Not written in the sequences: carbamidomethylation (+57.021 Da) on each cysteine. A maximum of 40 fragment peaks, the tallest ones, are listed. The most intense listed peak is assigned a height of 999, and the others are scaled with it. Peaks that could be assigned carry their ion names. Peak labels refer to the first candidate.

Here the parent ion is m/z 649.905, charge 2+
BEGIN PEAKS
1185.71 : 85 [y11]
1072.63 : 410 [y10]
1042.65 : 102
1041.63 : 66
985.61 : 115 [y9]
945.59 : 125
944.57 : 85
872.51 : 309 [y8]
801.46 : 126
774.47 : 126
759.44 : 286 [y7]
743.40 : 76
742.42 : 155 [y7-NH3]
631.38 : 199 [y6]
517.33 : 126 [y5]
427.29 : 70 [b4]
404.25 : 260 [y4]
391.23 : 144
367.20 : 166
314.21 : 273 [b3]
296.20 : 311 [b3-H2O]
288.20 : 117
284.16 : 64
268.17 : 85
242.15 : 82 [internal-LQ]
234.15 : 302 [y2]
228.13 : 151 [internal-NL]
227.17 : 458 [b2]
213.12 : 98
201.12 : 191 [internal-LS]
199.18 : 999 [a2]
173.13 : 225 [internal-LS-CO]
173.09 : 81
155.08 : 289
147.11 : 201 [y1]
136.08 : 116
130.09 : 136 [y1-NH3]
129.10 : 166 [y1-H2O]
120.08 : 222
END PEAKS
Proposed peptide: ILSLLQNLGISK
Confidence: very strong
Next best: -
Calculated monoisotopic mass: 1297.7969 Da; Intensity explained: 73%; Protein match: N-acetylgalactosamine-6-sulfatase (Galns, Q32KJ6); Protein positions: 270-281; Organism: Rattus norvegicus; Neutral mass: 1297.795 Da; Order not fixed by the main ion series: G9-I10

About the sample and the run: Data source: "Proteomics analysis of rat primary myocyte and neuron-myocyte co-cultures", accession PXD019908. This one is from Rattus norvegicus. Proteolysis was carried out with trypsin. The spectra were recorded on Q Exactive.